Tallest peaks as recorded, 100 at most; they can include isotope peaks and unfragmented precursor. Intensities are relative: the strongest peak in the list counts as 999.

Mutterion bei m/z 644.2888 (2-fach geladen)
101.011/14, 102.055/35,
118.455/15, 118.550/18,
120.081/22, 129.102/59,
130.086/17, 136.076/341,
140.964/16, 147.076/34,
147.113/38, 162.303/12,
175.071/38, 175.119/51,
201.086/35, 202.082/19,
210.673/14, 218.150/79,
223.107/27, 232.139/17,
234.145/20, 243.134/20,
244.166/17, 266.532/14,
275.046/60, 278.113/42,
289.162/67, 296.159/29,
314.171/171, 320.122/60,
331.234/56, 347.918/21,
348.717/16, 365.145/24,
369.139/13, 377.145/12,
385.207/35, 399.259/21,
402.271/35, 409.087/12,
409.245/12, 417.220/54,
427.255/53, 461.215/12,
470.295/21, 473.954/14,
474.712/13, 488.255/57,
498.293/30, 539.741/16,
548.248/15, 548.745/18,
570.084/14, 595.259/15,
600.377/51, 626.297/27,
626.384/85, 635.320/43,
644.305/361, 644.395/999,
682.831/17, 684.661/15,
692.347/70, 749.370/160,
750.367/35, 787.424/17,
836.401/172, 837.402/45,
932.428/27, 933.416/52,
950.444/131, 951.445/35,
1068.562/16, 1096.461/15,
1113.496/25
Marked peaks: 175.119 is y1+ +R; 232.139 is y2+ +G; 289.162 is y3+ +G; 417.220 is y4+ +Q; 488.255 is y5+ +A; 635.320 is y6+ +F; 692.347 is y7+ +G; 749.370 is y8+ +G; 836.401 is y9+ +S; 950.444 is y10+ +N; 175.071 is b2+ +SS; 932.428 is y10-H2O+; 933.416 is y10-NH3+; 548.248 is y11-H2O++; 548.745 is y11-NH3++; 320.122 is b3-H2O+; 147.076 is a2+; 202.082 is int. NS; 278.113 is int. YN; 365.145 is int. SYN; 120.081 is immonium F; 136.076 is immonium Y; 750.367 is y8+ iso1; 837.402 is y9+ iso1; 951.445 is y10+ iso1
Best match: SSYNSGGFAQGGR (firm, 99%)
PTMs: none
Elemental formula: C53H78N18O20
Calculated monoisotopic mass: 1286.5640 Da
Mass error: -0.7 ppm
Observed mass: 1286.563 Da
Residues whose order the peaks leave open: none

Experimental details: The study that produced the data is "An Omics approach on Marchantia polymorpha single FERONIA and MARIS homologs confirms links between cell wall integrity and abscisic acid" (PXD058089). The sample comes from Marchantia polymorpha. Digestion enzyme: trypsin. Which instrument and fragmentation? Q Exactive Plus and HCD.